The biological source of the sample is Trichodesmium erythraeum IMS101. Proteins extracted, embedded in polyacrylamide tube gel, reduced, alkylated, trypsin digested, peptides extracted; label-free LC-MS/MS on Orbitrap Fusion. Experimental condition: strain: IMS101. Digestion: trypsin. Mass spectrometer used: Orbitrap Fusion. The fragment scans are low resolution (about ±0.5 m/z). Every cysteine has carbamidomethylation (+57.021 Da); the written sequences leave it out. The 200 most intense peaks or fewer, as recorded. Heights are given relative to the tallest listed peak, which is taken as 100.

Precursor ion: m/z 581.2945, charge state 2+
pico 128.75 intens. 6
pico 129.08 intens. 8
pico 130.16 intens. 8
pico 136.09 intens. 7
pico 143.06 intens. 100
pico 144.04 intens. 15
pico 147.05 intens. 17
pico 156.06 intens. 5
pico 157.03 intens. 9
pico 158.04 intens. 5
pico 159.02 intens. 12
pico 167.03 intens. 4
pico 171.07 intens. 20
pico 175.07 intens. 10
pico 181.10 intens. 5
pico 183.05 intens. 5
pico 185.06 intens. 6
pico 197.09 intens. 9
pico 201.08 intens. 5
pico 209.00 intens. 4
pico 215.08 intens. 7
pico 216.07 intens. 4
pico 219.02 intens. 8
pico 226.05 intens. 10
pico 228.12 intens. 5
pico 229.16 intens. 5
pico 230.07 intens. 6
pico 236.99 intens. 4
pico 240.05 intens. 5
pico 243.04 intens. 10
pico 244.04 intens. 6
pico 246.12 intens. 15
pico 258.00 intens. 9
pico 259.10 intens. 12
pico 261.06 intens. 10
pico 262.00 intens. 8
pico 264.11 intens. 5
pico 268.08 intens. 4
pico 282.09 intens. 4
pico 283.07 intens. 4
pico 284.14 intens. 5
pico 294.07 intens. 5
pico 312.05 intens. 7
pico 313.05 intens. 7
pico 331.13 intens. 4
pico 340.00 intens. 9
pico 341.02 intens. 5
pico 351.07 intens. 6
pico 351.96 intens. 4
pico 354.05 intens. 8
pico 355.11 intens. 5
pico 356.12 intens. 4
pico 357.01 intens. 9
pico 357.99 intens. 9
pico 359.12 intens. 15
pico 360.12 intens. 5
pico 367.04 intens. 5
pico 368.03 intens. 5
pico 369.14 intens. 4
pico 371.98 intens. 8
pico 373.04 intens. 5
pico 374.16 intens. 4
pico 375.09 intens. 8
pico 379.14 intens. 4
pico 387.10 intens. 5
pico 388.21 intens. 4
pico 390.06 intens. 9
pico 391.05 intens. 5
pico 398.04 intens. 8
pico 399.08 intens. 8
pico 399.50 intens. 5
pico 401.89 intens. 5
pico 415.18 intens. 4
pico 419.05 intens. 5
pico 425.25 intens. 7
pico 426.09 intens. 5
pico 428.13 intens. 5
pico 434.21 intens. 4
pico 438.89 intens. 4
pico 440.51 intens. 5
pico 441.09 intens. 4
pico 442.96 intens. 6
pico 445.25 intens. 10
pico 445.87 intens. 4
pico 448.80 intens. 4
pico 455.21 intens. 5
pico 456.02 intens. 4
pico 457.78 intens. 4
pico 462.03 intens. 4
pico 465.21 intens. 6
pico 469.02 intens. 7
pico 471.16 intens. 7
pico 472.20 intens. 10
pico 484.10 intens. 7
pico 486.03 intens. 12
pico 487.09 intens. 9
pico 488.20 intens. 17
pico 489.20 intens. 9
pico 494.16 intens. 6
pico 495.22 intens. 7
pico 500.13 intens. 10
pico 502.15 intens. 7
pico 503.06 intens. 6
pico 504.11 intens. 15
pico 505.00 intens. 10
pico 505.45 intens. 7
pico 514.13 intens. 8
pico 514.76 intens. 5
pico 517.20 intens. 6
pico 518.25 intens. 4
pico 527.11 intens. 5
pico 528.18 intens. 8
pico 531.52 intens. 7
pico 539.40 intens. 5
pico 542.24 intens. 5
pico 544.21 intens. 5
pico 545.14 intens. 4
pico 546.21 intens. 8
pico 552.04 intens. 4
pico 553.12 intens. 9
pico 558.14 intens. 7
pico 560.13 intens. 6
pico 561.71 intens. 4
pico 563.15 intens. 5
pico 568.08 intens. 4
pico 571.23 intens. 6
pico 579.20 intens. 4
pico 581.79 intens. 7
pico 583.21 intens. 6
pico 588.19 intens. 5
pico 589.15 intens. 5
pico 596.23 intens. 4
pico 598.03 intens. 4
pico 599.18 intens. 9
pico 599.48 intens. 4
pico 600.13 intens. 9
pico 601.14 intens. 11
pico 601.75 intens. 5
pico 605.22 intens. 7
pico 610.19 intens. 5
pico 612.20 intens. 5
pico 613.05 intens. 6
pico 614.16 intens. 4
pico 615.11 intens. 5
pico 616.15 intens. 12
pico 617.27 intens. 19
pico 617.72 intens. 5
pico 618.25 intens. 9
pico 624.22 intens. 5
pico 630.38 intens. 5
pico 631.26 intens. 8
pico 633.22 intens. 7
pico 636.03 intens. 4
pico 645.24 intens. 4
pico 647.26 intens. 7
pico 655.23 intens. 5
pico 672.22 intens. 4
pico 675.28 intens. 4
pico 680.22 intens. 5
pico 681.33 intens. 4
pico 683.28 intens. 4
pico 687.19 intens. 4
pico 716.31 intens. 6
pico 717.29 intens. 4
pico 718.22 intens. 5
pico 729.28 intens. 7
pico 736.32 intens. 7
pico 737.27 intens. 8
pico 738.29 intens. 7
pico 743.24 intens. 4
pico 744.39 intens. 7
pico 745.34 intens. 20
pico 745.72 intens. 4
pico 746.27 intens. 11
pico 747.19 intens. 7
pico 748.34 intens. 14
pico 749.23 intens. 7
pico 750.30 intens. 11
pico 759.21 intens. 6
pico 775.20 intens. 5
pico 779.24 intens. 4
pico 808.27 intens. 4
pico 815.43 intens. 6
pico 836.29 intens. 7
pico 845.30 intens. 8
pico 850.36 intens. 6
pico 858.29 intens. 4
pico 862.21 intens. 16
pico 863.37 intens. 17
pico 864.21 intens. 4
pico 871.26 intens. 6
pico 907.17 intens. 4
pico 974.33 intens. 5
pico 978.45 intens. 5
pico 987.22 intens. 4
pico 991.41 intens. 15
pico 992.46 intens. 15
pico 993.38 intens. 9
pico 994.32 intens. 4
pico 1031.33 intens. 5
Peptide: GIENMEEIVK (confidence 99%)
Modifications: none
Formula: C49H84N12O18S
Calculated mass: 1160.5747 Da
Precursor mass error: -0.2 ppm
Intensity explained: 18%
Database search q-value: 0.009
Assigned peaks:
ion	m/z
y1	147.05
y2	246.12
y3	359.12
y4	488.20
y5	617.27
y6	748.34
y8	991.41
b2	171.07
y1-H2O	129.08
b3-H2O	282.09
b5-H2O	527.11
b5-NH3	528.18
a2	143.06
y3+i	360.12
y6+i	749.23